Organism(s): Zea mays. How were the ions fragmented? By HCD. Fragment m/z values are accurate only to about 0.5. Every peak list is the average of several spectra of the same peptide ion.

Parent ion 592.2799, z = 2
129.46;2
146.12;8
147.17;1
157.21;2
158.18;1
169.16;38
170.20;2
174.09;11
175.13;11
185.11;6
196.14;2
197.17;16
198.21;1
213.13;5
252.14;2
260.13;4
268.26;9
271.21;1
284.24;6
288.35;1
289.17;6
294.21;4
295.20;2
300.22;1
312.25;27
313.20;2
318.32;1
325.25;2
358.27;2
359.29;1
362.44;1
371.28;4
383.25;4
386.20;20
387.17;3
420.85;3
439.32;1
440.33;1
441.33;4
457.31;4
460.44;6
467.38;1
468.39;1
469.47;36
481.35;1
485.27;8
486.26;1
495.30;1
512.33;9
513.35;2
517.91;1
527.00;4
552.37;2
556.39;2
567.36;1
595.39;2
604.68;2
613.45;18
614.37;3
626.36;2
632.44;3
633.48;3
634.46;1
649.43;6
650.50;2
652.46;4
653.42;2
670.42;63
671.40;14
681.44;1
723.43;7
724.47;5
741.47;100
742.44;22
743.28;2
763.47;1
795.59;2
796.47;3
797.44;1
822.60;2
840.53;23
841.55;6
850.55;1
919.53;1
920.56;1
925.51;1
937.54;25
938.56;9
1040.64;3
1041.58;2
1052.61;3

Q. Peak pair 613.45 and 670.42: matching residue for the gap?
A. The match is glycine (G): gap 56.97, residue mass 57.02.

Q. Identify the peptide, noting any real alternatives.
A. {"MDPVAGTAEHR": 0.99}

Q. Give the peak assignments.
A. 157.21: y1-H2O; 294.21: y2-H2O; 312.25: y2; 371.28: y7^2; 420.85: y8^2; 441.33: y3; 469.47: y9^2; 512.33: y4; 513.35: y4 13C; 527.00: y10^2; 613.45: y5; 614.37: y5 13C; 652.46: y6-H2O; 670.42: y6; 671.40: y6 13C; 723.43: y7-H2O; 741.47: y7; 742.44: y7 13C; 840.53: y8; 841.55: y8 13C; 937.54: y9; 938.56: y9 13C; 1052.61: y10

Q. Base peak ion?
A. m/z 741.47 is y7: the last 7 residues (AGTAEHR), charge 1+.